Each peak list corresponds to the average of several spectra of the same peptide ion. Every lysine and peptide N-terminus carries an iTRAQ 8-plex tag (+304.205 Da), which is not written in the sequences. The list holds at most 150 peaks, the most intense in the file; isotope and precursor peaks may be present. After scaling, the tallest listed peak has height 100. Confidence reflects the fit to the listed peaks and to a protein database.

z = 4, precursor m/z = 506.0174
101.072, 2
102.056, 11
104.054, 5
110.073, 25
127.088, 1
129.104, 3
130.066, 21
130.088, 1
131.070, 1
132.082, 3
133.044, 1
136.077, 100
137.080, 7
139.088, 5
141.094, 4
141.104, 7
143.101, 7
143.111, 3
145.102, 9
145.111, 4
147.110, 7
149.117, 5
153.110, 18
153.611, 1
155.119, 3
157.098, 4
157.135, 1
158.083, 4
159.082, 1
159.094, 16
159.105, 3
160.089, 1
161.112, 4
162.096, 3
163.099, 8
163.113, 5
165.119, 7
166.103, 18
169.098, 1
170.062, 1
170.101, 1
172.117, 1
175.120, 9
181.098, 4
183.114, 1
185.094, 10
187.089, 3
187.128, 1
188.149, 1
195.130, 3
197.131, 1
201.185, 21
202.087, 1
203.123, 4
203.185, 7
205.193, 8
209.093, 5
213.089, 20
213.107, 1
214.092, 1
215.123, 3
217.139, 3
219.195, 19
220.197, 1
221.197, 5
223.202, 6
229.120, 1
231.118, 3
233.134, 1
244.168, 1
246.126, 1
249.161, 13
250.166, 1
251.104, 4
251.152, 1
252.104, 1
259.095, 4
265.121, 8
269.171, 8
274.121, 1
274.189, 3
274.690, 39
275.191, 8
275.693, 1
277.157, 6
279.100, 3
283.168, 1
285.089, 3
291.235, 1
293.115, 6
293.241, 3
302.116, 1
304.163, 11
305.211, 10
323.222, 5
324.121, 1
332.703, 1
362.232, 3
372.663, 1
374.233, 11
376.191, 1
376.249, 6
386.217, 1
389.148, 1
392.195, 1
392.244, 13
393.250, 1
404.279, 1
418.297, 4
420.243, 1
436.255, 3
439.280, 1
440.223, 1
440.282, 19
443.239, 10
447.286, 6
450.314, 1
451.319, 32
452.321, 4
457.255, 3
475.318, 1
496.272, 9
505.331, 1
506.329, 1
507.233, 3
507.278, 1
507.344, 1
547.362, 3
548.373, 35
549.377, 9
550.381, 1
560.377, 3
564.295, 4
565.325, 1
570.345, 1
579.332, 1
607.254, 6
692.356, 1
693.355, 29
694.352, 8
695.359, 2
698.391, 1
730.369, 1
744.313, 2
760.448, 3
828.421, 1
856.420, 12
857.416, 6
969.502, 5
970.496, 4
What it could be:
* SWDYLYEPDPK, probability 0.99
Mods: only the fixed ones; Protein match: ATP synthase gamma chain (atpG, P0ABA6)
Labelled peaks: 451.32 -> y1+ | 548.37 -> y2+ | 274.69 -> y2++ | 760.45 -> y4+ | 392.24 -> b1+ | 693.36 -> b3+ | 856.42 -> b4+ | 969.50 -> b5+ | 828.42 -> a4+ | 440.22 -> internal YLY | 102.06 -> E immonium | 136.08 -> Y immonium | 159.09 -> W immonium | 305.21 -> cleaved tag | 137.08 -> Y immonium isotope | 275.19 -> y2++ isotope | 275.69 -> y2++ 2nd isotope | 393.25 -> b1+ isotope | 452.32 -> y1+ isotope | 549.38 -> y2+ isotope | 550.38 -> y2+ 2nd isotope | 694.35 -> b3+ isotope | 695.36 -> b3+ 2nd isotope | 857.42 -> b4+ isotope | 970.50 -> b5+ isotope

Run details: Sampled organism(s): Escherichia coli. Fragmented by HCD.